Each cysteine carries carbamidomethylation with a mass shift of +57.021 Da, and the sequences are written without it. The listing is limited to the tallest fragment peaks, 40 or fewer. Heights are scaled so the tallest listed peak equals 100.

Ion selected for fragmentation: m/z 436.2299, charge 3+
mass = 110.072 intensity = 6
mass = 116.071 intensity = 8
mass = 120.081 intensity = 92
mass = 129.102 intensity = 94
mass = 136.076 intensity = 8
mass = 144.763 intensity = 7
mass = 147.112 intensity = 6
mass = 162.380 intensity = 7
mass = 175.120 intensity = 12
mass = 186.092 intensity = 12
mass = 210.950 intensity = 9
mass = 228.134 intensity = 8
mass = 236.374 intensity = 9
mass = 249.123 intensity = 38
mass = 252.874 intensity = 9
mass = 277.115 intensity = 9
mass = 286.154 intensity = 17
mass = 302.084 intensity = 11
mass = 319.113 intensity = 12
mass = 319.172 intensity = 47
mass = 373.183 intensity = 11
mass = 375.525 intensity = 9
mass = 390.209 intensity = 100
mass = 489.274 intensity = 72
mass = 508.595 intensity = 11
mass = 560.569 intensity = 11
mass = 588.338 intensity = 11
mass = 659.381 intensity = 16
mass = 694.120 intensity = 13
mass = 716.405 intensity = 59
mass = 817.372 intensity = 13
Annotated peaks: 390.209 is y4, 120.081 is immonium F, 489.274 is y5, 716.405 is y8, 319.172 is y3, 249.123 is a2, 659.381 is y7, 175.120 is y1, 588.338 is y6, 373.183 is y4-NH3, 277.115 is b2, 228.134 is internal GAV
Peptide: FEGEKGAVVAGSR (0.99)
Molecular formula: C56H91N17O19
Calculated monoisotopic mass: 1305.6677 Da
Intensity explained: 63%
Bond coverage: 8 of 12
Protein's organism: Homo sapiens

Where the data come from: The biological source of the sample is Homo sapiens. Fragmentation was carried out by HCD.